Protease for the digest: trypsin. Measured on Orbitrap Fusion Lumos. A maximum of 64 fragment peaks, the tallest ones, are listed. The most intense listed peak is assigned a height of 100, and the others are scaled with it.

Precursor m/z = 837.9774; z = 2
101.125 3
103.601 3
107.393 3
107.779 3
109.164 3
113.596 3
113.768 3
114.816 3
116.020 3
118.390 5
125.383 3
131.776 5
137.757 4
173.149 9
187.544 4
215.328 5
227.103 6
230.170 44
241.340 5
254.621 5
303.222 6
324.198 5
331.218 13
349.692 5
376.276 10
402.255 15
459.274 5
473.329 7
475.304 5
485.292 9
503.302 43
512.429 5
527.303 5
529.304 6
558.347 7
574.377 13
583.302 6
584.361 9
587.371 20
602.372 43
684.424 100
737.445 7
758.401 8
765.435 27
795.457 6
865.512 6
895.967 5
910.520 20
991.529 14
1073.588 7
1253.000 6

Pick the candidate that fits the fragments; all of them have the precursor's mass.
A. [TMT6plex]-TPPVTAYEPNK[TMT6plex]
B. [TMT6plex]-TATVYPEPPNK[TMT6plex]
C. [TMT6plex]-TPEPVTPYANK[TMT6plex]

Select B ([TMT6plex]-TATVYPEPPNK[TMT6plex]). Ion matches (b and y): 3 for A, 11 for B and 2 for C.

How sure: 0.99
Peak assignments: [(376.276, "y1 +K[TMT6plex]"), (587.371, "y3 +PN"), (684.424, "y4 +P"), (910.520, "y6 +PE"), (1073.588, "y7 +Y"), (331.218, "b1 +[TMT6plex]-T"), (402.255, "b2 +A"), (503.302, "b3 +T"), (602.372, "b4 +V"), (765.435, "b5 +Y"), (991.529, "b7 +PE"), (795.457, "y5-H2O"), (485.292, "b3-H2O"), (584.361, "b4-H2O"), (303.222, "a1"), (475.304, "a3"), (574.377, "a4"), (737.445, "a5"), (227.103, "internal PE"), (230.170, "whole tag")]